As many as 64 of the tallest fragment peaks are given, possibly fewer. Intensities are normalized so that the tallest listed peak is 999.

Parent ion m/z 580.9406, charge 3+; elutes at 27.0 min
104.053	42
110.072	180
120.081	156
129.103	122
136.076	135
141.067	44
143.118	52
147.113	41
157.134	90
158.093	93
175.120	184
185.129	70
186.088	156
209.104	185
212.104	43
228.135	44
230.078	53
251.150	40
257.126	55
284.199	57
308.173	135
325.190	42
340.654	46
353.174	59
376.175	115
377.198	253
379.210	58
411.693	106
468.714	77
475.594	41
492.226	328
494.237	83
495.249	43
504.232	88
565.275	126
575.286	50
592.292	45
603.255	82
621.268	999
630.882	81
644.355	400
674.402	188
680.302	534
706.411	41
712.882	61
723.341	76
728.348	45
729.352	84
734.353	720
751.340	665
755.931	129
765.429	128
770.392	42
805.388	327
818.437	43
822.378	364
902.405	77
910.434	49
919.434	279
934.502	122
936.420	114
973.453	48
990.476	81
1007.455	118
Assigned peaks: 175.120 -> y1 | 377.198 -> y3 | 492.226 -> y4 | 621.268 -> y5 | 734.353 -> y6 | 805.388 -> y7 | 919.434 -> y8 | 990.476 -> y9 | 209.104 -> b2 | 308.173 -> b3 | 379.210 -> b4 | 494.237 -> b5 | 565.275 -> b6 | 680.302 -> b7 | 340.654 -> b7^2 | 751.340 -> b8 | 376.175 -> b8^2 | 822.378 -> b9 | 411.693 -> b9^2 | 936.420 -> b10 | 468.714 -> b10^2 | 1007.455 -> b11 | 504.232 -> b11^2 | 158.093 -> y1-NH3 | 603.255 -> y5-H2O | 902.405 -> y8-NH3 | 973.453 -> y9-NH3 | 723.341 -> a8 | 157.134 -> AL-CO internal | 185.129 -> AL internal | 186.088 -> AN internal | 257.126 -> AAN internal | 104.053 -> imm. M | 110.072 -> imm. H
Putative peptide: AHVADADAANALEDAMR
Conf.: 0.99
Chemical formula: C70H113N23O27S
Calculated mass: 1739.7897 Da
Matched intensity: 74%
Bonds covered: 14 of 16
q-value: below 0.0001
From protein: DNA topoisomerase 1 (topA, Q725N5)
Protein positions: 228-244
Precursor neutral mass: 1739.800 Da
Residues the ladder does not order: A1-H2, A15-M16

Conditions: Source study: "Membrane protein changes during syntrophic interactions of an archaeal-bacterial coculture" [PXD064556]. Species listed for the study: Nitratidesulfovibrio vulgaris str. Hildenborough and Methanococcus maripaludis S2. Recorded for this sample: material: whole cells; medium: CCMA medium, anaerobic, 37 °C; time: stationary phase. Proteins were proteolysed with trypsin. Instrument: Orbitrap Exploris 480 (fragmentation by HCD).